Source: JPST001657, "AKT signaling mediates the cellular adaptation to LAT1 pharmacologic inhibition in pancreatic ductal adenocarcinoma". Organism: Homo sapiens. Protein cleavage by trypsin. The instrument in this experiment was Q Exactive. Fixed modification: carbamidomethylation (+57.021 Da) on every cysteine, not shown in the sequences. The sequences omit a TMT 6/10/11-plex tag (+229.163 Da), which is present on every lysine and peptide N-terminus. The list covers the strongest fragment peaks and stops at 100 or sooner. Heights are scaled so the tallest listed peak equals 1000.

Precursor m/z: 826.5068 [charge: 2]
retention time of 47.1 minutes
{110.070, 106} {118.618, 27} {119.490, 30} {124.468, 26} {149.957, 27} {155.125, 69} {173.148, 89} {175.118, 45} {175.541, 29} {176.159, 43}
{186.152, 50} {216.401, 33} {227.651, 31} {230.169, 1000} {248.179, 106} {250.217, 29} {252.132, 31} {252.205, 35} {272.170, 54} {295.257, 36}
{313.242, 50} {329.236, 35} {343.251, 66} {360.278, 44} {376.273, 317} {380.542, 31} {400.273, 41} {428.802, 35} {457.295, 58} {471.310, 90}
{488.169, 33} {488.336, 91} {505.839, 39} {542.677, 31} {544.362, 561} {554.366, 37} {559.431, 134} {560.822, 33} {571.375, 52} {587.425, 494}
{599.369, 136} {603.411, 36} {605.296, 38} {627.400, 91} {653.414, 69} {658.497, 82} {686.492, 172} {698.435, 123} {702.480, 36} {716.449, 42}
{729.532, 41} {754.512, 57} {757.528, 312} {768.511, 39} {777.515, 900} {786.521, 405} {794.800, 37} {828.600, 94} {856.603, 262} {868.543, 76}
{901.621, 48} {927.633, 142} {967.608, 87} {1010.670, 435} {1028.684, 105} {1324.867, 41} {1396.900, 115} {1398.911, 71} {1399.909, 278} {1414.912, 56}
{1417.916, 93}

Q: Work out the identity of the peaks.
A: whole tag (230.169), y1 (376.273), b4(2+) (428.802), b6-H3PO4(2+) (505.839), y3 (544.362), b7-H3PO4(2+) (554.366), a1 (559.431), b1 (587.425), y4-H3PO4 (627.400), a2 (658.497), b2 (686.492), y5-H3PO4 (698.435), a3 (729.532), b3 (757.528), precursor-H3PO4(2+) (777.515), a4 (828.600), b4 (856.603), y7-H3PO4 (868.543), b5 (927.633), y8-H3PO4 (967.608), b6-H3PO4 (1010.670)

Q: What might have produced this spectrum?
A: KVAVAT(ph)PAK
How sure: 99%

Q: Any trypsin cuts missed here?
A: Missed sites: 1, after K1.

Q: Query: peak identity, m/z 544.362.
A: The ion y3 gives the peak at m/z 544.362; it corresponds to the last 3 residues (PAK), charge 1+.

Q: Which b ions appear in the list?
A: b1, b2, b3, b4 and b5.